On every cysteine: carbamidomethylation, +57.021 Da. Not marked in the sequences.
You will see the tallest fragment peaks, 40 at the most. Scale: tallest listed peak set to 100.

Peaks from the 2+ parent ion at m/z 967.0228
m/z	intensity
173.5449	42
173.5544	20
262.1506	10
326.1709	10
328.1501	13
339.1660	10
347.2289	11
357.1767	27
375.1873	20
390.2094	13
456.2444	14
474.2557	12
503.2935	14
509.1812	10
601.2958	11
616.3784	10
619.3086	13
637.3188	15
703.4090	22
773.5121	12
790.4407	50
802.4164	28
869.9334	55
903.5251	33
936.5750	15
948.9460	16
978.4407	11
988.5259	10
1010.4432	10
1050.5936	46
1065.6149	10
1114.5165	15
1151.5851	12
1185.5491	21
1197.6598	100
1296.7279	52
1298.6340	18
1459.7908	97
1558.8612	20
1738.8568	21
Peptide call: TTTAVYVFFLSSLLQSR, 99%
Molecular formula: C90H141N21O26 | Monoisotopic mass: 1932.0357 Da | Precursor error: -2.4 ppm | Share of listed intensity explained: 60% | Bonds covered: 12 of 16 | Protein: NACHT, LRR and PYD domains-containing protein 3 (Nlrp3, Q8R4B8) | Location: 434-450 | Organism: Mus musculus
Peaks accounted for: 262.1506 y2 | 357.1767 b4-H2O | 375.1873 b4 | 390.2094 y3 | 456.2444 b5-H2O | 474.2557 b5 | 503.2935 y4 | 616.3784 y5 | 619.3086 b6-H2O | 637.3188 b6 | 703.4090 y6 | 790.4407 y7 | 903.5251 y8 | 1050.5936 y9 | 1197.6598 y10 | 1296.7279 y11 | 1459.7908 y12 | 1558.8612 y13

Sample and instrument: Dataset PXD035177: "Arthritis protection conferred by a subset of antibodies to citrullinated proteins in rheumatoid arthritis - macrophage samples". This one is from Mus musculus. Sample conditions: material: macrophage protein extract; treatment: LPS stimulation overnight; dose: 500 ng/ml LPS; extract: immunoprecipitation with biotinylated monoclonal antibody. Peptides were produced with trypsin as the protease. Precursors were fragmented using HCD; instrument: Orbitrap Fusion Lumos.